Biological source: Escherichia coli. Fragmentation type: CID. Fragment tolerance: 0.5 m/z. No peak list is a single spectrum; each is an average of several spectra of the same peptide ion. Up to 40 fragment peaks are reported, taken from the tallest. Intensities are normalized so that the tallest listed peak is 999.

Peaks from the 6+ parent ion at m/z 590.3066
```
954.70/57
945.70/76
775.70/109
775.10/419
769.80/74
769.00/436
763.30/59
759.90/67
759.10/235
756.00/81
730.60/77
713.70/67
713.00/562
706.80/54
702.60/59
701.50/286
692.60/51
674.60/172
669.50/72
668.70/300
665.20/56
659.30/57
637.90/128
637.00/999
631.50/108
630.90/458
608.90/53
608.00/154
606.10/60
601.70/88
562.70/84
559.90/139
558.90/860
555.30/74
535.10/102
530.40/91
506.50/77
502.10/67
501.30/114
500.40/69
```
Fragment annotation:
730.60 y6
558.90 y10^2
701.50 y13^2
759.10 y14^2
775.70 b6
608.00 b16^3
954.70 b17^2
713.00 b19^3
756.00 b20^3
775.10 b21^3
637.00 b17^3 or y12^2
Hits:
- NHSHLWKPLLHEVATGSLDEGVDALSYLAHAR - 90%
Share of listed intensity explained: 54%
Bond coverage: 9 of 31
Stretches of unproven order: N1-W6, K7-G16, D23-S26, Y27-R32